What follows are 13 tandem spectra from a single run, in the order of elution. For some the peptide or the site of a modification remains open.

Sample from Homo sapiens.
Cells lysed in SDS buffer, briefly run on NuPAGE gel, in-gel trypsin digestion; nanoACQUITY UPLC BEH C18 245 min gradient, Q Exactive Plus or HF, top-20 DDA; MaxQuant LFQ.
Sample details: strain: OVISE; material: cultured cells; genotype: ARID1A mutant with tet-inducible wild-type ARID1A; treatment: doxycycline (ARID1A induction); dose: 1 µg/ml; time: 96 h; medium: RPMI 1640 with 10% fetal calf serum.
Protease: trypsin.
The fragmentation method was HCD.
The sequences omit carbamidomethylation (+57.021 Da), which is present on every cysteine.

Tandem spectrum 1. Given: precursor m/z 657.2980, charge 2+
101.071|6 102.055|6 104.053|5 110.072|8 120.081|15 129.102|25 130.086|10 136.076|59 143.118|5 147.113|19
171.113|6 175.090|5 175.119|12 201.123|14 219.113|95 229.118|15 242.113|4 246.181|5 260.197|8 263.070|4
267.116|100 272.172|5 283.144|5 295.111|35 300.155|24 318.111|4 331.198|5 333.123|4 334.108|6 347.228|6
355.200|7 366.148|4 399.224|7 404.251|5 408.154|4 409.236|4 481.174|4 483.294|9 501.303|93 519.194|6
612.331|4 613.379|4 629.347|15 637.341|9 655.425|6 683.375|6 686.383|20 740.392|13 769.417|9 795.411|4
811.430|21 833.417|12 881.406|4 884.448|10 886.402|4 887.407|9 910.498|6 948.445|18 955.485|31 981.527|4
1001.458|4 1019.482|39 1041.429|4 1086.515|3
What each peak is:
147.113: y1
260.197: y2
347.228: y3
404.251: y4
501.303: y5
686.383: y7
833.417: y8
948.445: y9
1019.482: y10
295.111: b2
366.148: b3
481.174: b4
129.102: y1-H2O
130.086: y1-NH3
483.294: y5-H2O
612.331: y6-NH3
769.417: y8-CH4SO
884.448: y9-CH4SO
955.485: y10-CH4SO
267.116: a2
201.123: internal SL
242.113: internal PGS
263.070: internal DM[Oxidation]
318.111: internal MAD
333.123: internal M[Oxidation]GQ
334.108: internal ADM[Oxidation]
355.200: internal PGSL
101.071: Q immonium
104.053: M immonium
136.076: Y immonium
Match: YMADM[Oxidation]GQPGSLK
Estimated confidence: firm
Alternative assignments: none close
Intensity explained: 62% | Taxon: Homo sapiens

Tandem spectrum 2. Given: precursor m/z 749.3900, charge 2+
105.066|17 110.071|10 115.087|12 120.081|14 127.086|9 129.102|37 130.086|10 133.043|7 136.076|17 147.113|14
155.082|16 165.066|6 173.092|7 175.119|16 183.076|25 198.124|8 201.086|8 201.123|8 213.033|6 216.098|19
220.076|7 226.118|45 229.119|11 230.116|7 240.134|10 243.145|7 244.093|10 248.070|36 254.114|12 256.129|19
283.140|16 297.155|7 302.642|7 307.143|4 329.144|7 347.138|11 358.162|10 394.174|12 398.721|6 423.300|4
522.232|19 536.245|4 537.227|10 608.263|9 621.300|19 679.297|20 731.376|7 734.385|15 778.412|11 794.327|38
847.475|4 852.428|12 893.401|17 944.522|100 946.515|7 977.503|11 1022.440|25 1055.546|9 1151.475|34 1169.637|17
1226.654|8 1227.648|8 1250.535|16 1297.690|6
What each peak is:
147.113: y1
307.143: y2
394.174: y3
522.232: y4
621.300: y5
734.385: y6
847.475: y7
944.522: y8
1169.637: y10
1226.654: y11
1297.690: y12
201.086: b2
329.144: b4
129.102: y1-H2O
130.086: y1-NH3
1055.546: y9-NH3
183.076: b2-H2O
254.114: b3-H2O
536.245: b6-H2O
537.227: b6-NH3
173.092: a2
216.098: internal SAG
226.118: internal AGP
283.140: internal GPQ
133.043: C(cam) immonium
1227.648: y11+i
Match: [Acetyl]-ASAGPQPLLVQSCK
Estimated confidence: firm
Alternative assignments: none close
Intensity explained: 47% | Taxon: Homo sapiens

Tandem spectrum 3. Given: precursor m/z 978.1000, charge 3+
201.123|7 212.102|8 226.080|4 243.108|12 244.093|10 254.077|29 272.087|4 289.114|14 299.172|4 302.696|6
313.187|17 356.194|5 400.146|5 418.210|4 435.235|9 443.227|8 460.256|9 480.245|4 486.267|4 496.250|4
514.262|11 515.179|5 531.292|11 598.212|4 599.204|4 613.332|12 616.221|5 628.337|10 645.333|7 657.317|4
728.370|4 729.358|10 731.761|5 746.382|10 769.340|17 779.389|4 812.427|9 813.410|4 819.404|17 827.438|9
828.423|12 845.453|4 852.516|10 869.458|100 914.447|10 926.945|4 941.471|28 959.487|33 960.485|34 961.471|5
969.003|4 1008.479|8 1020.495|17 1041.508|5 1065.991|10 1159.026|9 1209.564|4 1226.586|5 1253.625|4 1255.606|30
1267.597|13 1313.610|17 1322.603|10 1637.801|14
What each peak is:
869.458: y8
435.235: y8(2+)
1041.508: y10
1226.586: y12
1313.610: y13
657.317: y13(2+)
1637.801: y16
819.404: y16(2+)
926.945: y18(2+)
1008.479: y19(2+)
1065.991: y20(2+)
1159.026: y21(2+)
1209.564: y22(2+)
272.087: b2
400.146: b3
515.179: b4
616.221: b5
254.077: b2-H2O
598.212: b5-H2O
244.093: a2
243.108: internal GQG
Match: [Acetyl]-NDQDTWDYTNPNLSGQGDPGSNPNKR
Estimated confidence: good
Alternative assignments: none close
Intensity explained: 39% | Taxon: Homo sapiens

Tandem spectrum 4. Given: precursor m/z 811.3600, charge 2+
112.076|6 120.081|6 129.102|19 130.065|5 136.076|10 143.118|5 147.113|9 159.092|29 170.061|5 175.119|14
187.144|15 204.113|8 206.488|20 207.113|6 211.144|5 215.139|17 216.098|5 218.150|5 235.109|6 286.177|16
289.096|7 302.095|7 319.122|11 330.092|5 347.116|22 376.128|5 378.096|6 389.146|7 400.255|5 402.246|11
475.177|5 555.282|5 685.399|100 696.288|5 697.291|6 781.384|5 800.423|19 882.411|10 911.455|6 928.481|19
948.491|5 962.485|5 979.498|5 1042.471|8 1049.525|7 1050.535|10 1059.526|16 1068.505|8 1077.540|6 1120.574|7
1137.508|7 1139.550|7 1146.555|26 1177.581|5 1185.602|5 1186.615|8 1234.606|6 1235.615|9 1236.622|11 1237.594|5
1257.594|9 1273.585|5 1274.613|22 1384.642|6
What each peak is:
175.119: y1
402.246: y3
685.399: y6
800.423: y7
928.481: y8
1059.526: y9
1146.555: y10
1274.613: y11
347.116: b2
475.177: b3
911.455: y8-NH3
1257.594: y11-NH3
319.122: a2
216.098: internal QS
289.096: internal CQ
376.128: internal CQS
159.092: W immonium
Match: WCQSMQDPSVNLR selected as M+1
Estimated confidence: good
Alternative assignments: none close
Intensity explained: 48% | Taxon: Homo sapiens

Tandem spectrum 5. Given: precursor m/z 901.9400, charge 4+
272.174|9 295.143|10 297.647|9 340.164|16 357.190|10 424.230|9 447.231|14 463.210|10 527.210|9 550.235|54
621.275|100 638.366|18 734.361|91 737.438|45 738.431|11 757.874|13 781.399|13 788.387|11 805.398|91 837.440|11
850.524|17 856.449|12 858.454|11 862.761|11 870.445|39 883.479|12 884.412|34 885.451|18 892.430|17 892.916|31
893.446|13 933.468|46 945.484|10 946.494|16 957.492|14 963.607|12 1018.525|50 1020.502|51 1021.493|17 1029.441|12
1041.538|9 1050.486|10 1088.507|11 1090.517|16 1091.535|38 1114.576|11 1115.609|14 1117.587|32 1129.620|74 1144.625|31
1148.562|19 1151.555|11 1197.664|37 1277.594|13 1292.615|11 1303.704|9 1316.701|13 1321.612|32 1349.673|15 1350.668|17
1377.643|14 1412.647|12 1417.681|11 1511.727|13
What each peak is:
463.210: y3
550.235: y4
621.275: y5
734.361: y6
805.398: y7
933.468: y8
1020.502: y9
1091.535: y10
1148.562: y11
1377.643: y13
1029.441: y18(2+)
357.190: b3
638.366: b6
737.438: b7
850.524: b8
963.607: b9
1114.576: b20(2+)
781.399: b21(3+)
788.387: y7-NH3
340.164: b3-NH3
1041.538: b19-H2O(2+)
Match: KNNPAIVIIGNN[Deamidated]GQIHYDHQNDGASQALASCQR
Estimated confidence: tentative
Alternative assignments: KNNPAIVIIGNNGQIHYDHQNDGASQALASCQR selected as M+1, speculative; KNNPAIVIIGN[Deamidated]NGQIHYDHQNDGASQALASCQR, speculative; KNNPAIVIIGNNGQ[Deamidated]IHYDHQNDGASQALASCQR, speculative
Taxon: Homo sapiens

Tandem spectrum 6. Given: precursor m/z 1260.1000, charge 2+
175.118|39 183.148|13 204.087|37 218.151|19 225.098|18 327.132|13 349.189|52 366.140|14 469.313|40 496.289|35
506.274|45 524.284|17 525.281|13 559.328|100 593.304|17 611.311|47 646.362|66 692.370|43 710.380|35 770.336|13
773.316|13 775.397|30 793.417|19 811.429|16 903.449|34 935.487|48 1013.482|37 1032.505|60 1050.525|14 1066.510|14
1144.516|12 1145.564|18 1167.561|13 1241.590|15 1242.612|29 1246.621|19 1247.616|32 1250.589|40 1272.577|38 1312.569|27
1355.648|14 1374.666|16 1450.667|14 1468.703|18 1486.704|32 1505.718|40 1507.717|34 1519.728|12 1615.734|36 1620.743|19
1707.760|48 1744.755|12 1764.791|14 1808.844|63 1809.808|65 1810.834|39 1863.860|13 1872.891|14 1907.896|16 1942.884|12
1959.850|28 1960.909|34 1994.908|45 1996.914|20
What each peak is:
218.151: y2
349.189: y3
559.328: y5
646.362: y6
775.397: y7
903.449: y8
1032.505: y9
1145.564: y10
1246.621: y11
1374.666: y12
1505.718: y13
1620.743: y14
1707.760: y15
1808.844: y16
1907.896: y17
1994.908: y18
1066.510: y19(2+)
524.284: b5
611.311: b6
710.380: b7
811.429: b8
1013.482: b10
1144.516: b11
1272.577: b12
1486.704: b14
1615.734: b15
1872.891: b17
1959.850: b18
506.274: b5-H2O
593.304: b6-H2O
692.370: b7-H2O
793.417: b8-H2O
1355.648: b13-H2O
1468.703: b14-H2O
1942.884: b18-NH3
1250.589: parent-H2O(2+)
225.098: internal SH
1247.616: y11+i
Match: SVISHSVTSDMQTIEQESPIMAK selected as M+1
Estimated confidence: good
Alternative assignments: none close
Intensity explained: 66% | Taxon: Homo sapiens

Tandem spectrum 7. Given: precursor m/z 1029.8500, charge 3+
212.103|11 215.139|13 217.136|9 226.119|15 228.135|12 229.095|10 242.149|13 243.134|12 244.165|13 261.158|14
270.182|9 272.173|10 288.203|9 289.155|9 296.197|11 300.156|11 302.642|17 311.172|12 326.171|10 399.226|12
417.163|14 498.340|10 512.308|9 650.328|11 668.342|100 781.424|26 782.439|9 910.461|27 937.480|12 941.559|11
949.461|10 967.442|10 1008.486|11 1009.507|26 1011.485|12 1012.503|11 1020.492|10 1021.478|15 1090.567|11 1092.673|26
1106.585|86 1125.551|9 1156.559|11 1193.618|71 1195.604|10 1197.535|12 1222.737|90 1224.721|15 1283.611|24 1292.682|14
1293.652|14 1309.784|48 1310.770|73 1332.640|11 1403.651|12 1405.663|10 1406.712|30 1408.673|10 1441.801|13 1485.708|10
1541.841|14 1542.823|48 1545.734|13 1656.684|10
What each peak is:
668.342: y6
781.424: y7
910.461: y8
1106.585: y10
1193.618: y11
1292.682: y12
1406.712: y13
270.182: b3
399.226: b4
512.308: b5
1485.708: y27-NH3(2+)
1011.485: b10-H2O
300.156: internal VAE
326.171: internal PVE
Match: VVAELQAGTCFINNYNVSPVELPFGGYK selected as M+1
Estimated confidence: fair
Alternative assignments: none close

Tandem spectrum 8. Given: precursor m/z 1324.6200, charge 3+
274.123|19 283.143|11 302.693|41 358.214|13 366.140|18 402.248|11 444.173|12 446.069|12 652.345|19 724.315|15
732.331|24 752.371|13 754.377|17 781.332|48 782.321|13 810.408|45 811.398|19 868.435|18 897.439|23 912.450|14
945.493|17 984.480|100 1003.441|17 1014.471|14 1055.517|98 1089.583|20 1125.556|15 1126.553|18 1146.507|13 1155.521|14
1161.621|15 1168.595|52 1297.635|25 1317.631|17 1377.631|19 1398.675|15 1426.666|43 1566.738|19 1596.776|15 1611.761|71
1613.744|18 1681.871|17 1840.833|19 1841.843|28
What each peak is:
402.248: y3
652.345: y5
810.408: y7
897.439: y8
984.480: y9
1055.517: y10
1168.595: y11
1297.635: y12
1426.666: y13
1611.761: y15
1840.833: y17
1125.556: y20(2+)
781.332: b6
1841.843: b32(2+)
444.173: internal GQEE
Match: GFDFQWPQPDKPMFFYVTQGQEEIASSGTSYLNR selected as M+1
Estimated confidence: fair
Alternative assignments: GFDFQWPQPDKPMFFYVTQ[Deamidated]GQEEIASSGTSYLNR, speculative
Taxon: Homo sapiens

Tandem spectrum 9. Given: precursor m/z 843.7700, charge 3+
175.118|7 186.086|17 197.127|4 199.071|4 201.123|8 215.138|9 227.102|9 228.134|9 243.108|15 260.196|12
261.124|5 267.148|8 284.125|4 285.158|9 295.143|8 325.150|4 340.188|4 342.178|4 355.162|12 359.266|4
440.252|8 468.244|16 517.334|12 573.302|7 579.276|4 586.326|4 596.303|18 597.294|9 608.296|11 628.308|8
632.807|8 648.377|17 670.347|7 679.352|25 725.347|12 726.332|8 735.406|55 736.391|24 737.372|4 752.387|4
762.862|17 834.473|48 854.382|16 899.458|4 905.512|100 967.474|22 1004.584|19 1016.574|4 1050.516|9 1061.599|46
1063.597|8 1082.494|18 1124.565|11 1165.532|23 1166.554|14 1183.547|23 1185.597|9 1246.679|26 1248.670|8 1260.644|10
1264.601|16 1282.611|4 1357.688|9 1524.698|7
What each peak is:
260.196: y2
359.266: y3
517.334: y5
648.377: y6
735.406: y7
834.473: y8
905.512: y9
1004.584: y10
1061.599: y11
1246.679: y13
355.162: b4
468.244: b5
596.303: b6
725.347: b7
854.382: b8
967.474: b9
1082.494: b10
1183.547: b11
1282.611: b12
586.326: y12-H2O(2+)
579.276: b6-NH3
1165.532: b11-H2O
1264.601: b12-H2O
440.252: a5
186.086: internal GQ
201.123: internal TV
227.102: internal PE
228.134: internal GVA
243.108: internal GQG
284.125: internal GPE
285.158: internal VGQ
340.188: internal PEL
342.178: internal VGQG
726.332: internal PELQEE
Match: AGPELQEELDTVGQGVAVSMGTVLK selected as M+1
Estimated confidence: good
Alternative assignments: none close
Intensity explained: 70% | Taxon: Homo sapiens

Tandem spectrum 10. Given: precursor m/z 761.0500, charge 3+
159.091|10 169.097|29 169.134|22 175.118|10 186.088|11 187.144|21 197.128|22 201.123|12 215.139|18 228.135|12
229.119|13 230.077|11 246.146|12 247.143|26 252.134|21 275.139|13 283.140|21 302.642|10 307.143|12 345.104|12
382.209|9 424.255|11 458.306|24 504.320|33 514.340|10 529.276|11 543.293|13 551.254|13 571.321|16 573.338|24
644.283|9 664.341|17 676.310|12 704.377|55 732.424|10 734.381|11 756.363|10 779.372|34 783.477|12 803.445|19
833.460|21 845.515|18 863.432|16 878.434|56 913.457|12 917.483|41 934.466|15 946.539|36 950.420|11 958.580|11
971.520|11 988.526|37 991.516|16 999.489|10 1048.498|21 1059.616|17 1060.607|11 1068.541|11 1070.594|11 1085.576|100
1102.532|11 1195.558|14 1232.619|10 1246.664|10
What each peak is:
175.118: y1
458.306: y4
573.338: y5
704.377: y6
803.445: y7
917.483: y8
988.526: y9
1085.576: y10
543.293: y10(2+)
197.128: b2
424.255: b4
571.321: b5
734.381: b6
863.432: b7
934.466: b8
1048.498: b9
1195.558: b10
1068.541: y10-NH3
169.134: a2
169.097: internal PA
186.088: internal AN
228.135: internal LN
283.140: internal PAN
382.209: internal PANV
Match: PVLNFYEANFPANVMDVIAR selected as M+1
Estimated confidence: good
Alternative assignments: PVLNFYEAN[Deamidated]FPANVMDVIAR, speculative
A deamidated peptide is hard to tell from a heavier isotope of the unmodified one.
Intensity explained: 47% | Taxon: Homo sapiens

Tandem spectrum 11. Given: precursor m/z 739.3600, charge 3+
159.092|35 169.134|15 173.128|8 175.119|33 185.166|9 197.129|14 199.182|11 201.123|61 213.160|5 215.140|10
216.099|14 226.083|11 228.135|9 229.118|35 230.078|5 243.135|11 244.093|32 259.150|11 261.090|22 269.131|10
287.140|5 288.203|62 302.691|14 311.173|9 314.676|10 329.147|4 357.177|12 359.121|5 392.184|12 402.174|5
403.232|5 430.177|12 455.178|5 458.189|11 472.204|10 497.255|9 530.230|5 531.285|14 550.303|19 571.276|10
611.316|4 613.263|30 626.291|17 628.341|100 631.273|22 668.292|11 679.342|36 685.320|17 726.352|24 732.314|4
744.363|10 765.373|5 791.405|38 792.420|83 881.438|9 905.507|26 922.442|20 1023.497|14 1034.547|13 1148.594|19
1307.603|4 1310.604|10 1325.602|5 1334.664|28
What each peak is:
175.119: y1
288.203: y2
403.232: y3
550.303: y4
679.342: y5
792.420: y6
905.507: y7
1034.547: y8
1148.594: y9
1334.664: y10
329.147: b3
458.189: b4
571.276: b5
685.320: b6
881.438: b8
1310.604: b11
668.292: b6-NH3
311.173: internal NPV
357.177: internal NEL
359.121: internal DNE
472.204: internal DNEL
497.255: internal NPVW
626.291: internal PVWNE
159.092: W immonium
Match: VDNELNPVWNEILEFDLR selected as M+1
Estimated confidence: good
Alternative assignments: none close
Intensity explained: 43% | Taxon: Homo sapiens

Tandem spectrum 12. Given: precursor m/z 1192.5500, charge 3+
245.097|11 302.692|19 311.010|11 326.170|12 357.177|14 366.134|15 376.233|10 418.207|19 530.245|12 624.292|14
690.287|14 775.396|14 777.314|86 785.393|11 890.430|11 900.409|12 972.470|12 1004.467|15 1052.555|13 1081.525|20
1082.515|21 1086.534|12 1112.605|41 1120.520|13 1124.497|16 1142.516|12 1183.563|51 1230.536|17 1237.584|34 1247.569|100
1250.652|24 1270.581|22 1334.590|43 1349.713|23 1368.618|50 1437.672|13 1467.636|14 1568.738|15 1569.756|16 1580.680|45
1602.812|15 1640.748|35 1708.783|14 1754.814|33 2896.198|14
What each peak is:
690.287: y6
777.314: y7
1247.569: y11
624.292: y11(2+)
1334.590: y12
1580.680: y14
1124.497: b10
1237.584: b11
1368.618: b12
1568.738: b14
1754.814: b16
1230.536: y11-NH3
1437.672: b13-H2O
245.097: internal PM[Oxidation]
326.170: internal PDL
357.177: internal DLQ
Match: SAEPDLTHSWLMSLADLQDMSPM[Oxidation]LLSCNGPDK
Estimated confidence: good
Alternative assignments: none close
Intensity explained: 50% | Taxon: Homo sapiens

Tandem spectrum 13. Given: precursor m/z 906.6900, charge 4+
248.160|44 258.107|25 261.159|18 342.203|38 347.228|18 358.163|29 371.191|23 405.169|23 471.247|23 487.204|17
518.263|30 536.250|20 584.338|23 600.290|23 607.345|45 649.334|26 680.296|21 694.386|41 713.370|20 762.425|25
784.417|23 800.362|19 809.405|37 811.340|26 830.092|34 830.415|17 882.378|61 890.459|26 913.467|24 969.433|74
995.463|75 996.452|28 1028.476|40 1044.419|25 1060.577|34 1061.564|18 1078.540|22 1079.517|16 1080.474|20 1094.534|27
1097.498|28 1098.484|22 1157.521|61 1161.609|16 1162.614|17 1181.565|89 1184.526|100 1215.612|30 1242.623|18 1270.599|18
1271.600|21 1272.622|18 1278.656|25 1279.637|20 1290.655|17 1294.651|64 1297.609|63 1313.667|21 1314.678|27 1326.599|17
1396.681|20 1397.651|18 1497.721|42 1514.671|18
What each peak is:
248.160: y2
347.228: y3
607.345: y5
694.386: y6
809.405: y7
969.433: y8
1097.498: y9
1184.526: y10
1297.609: y11
1396.681: y12
1497.721: y13
342.203: b3
584.338: b5
713.370: b6
784.417: b7
1028.476: b9
1157.521: b10
1270.599: b11
1514.671: b13
1080.474: y9-NH3
258.107: internal QE
358.163: internal DLE
371.191: internal QEI
471.247: internal IDLE
487.204: internal DLEE
1271.600: b11+i
Match: IIDLEEAEDEIEDIQQEITVLSQCDSPYVTK selected as M+1
Estimated confidence: good
Alternative assignments: none close
Intensity explained: 46% | Taxon: Homo sapiens